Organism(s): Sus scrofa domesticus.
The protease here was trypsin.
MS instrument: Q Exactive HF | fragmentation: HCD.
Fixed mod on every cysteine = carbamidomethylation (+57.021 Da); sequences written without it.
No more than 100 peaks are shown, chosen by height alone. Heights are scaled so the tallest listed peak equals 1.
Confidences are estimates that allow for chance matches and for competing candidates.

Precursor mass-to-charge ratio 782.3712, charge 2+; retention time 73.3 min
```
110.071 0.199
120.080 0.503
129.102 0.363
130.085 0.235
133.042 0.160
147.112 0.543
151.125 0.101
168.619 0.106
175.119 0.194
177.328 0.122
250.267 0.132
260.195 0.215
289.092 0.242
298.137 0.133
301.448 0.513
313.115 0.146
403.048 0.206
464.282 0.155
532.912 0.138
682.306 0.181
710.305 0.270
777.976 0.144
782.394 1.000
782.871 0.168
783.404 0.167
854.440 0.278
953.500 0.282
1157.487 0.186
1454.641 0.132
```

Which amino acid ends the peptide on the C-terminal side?
Lysine (K)

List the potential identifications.
1. GACANHVSTMAGFLK (very strong)

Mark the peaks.
110.07 imm. H | 120.08 imm. F | 129.10 y1-18 | 130.09 y1-17 | 133.04 imm. C(cam) | 147.11 y1 | 260.20 y2 | 289.09 b3 | 464.28 y4 | 682.31 a7 | 710.31 b7 | 854.44 y8 | 953.50 y9 | 1157.49 b12

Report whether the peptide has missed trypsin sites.
Count: 0.